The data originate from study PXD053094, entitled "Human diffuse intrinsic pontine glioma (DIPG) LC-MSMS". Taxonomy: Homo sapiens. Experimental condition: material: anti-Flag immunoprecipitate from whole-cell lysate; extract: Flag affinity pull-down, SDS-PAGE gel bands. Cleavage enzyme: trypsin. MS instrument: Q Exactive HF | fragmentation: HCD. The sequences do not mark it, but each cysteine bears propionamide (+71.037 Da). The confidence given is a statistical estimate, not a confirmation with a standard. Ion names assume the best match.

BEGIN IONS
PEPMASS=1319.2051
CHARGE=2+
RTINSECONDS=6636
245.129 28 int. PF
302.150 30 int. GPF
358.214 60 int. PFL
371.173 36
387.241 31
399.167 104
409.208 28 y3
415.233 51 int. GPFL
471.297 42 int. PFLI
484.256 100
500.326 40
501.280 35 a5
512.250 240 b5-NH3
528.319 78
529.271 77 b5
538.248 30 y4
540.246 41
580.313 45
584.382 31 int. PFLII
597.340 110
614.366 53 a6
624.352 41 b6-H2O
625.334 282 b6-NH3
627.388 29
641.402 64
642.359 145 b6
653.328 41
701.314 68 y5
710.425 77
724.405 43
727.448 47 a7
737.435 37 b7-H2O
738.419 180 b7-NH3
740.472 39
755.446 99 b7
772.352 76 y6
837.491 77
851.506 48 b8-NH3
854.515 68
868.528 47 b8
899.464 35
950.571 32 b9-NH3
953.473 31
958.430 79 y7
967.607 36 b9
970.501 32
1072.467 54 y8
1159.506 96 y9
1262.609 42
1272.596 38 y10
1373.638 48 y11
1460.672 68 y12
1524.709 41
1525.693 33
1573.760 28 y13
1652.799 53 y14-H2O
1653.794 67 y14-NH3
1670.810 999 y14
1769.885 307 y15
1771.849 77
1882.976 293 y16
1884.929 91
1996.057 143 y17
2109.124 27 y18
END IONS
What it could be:
1. INGPFLIIVPLSTLSNWAYEFDK (confidence 0.95)
PTMs: none
Matched intensity: 75%
Backbone bonds with an ion: 16 of 22
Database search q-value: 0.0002
Taxon: Homo sapiens